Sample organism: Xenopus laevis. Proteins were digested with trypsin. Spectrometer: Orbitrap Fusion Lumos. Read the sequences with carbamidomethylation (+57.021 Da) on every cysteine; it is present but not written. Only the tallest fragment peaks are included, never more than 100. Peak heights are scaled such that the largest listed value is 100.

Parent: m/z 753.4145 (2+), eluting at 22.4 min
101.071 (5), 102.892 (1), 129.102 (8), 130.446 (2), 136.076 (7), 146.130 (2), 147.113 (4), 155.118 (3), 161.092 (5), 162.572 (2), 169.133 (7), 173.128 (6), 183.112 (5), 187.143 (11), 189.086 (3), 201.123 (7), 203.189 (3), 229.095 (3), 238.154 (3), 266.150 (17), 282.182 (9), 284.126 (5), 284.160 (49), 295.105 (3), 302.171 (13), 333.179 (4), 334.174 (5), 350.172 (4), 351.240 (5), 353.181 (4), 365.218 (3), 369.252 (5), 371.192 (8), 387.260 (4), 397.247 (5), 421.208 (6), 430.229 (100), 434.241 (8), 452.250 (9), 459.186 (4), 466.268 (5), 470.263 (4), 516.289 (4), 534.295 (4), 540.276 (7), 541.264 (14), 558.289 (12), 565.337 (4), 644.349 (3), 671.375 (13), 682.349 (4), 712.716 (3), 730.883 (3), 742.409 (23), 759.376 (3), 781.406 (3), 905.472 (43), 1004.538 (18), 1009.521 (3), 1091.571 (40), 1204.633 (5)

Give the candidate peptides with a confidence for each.
LSTISVYALQPGEK (99%)

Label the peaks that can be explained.
y1 = 147.113; y3 = 333.179; y4 = 430.229; y5 = 558.289; y6 = 671.375; y7 = 742.409; y8 = 905.472; y9 = 1004.538; y10 = 1091.571; b2 = 201.123; b3 = 302.171; y1-H2O = 129.102; y5-H2O = 540.276; y5-NH3 = 541.264; y12-H2O 2+ = 644.349; b2-H2O = 183.112; b3-H2O = 284.160; b4-H2O = 397.247; a2 = 173.128; internal ST-CO = 161.092; internal ST = 189.086; internal PGE = 284.126; internal VYA = 334.174; internal SVY = 350.172; internal SVYA = 421.208; immonium Q = 101.071; immonium Y = 136.076

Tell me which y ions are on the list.
y1, y3, y4, y5, y6, y7, y8, y9 and y10.